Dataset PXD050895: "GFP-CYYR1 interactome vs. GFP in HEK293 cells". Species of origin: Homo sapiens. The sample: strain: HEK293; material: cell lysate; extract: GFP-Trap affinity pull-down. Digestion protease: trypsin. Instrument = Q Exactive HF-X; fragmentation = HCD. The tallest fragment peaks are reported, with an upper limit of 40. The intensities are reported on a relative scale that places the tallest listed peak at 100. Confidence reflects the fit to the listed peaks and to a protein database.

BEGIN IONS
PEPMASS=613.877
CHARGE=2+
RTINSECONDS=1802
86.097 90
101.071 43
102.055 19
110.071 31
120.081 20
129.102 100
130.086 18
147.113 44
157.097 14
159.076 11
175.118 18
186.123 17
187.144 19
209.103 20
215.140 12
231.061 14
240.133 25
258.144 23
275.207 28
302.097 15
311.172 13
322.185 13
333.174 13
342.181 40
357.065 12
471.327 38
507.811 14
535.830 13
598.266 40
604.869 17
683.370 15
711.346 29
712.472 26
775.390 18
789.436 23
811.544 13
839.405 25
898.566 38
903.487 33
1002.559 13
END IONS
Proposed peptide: VGTASVLQPVKK [0.99]
Modifications: none; Monoisotopic mass: 1225.7394 Da; Share of listed intensity explained: 54%; Backbone bonds with an ion: 8 of 11; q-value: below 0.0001; Protein: Transcriptional regulator QRICH1 (QRICH1, Q2TAL8); Protein positions: 236-247; Protein's organism: Homo sapiens; Precursor neutral mass: 1225.739 Da
Explained peaks:
147.113	y1
275.207	y2
471.327	y4
712.472	y6
811.544	y7
898.566	y8
535.830	y10²⁺
157.097	b2
258.144	b3
130.086	y1-NH3
240.133	b3-H2O
311.172	b4-H2O
129.102	a2
604.869	parent-H2O²⁺
159.076	int. GT
86.097	imm L/I
101.071	imm Q